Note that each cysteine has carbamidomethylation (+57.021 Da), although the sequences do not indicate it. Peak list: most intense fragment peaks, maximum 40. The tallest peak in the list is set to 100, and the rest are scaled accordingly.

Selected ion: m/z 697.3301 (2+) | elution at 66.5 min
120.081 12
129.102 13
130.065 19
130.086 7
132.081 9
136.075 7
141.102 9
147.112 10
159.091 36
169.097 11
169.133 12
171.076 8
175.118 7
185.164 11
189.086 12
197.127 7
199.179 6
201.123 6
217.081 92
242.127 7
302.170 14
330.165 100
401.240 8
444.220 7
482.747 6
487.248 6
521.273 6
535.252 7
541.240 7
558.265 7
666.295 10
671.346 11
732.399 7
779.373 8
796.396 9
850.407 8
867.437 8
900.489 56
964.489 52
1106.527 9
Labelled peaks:
  147.112 y(1)
  535.252 y(4)
  666.295 y(5)
  779.373 y(6)
  850.407 y(7)
  1106.527 y(10)
  129.102 y(1)-H2O
  130.086 y(1)-NH3
  159.091 imm(W)
Putative peptide: WTGAQALMEQMK
P(correct): 0.90
PTMs: none; Calculated monoisotopic mass: 1392.6530 Da; Matched intensity: 17%; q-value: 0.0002; From protein: Centrosomal protein of 162 kDa (Cep162, Q6ZQ06); Residues: 623-634; Organism: Mus musculus

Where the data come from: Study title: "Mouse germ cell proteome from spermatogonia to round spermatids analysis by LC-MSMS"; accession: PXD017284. The sample was taken from Mus musculus. Conditions of this sample: material: male germ cells; fraction: fraction 4. Digestion: trypsin. Fragmentation by HCD; spectra measured on Q Exactive HF.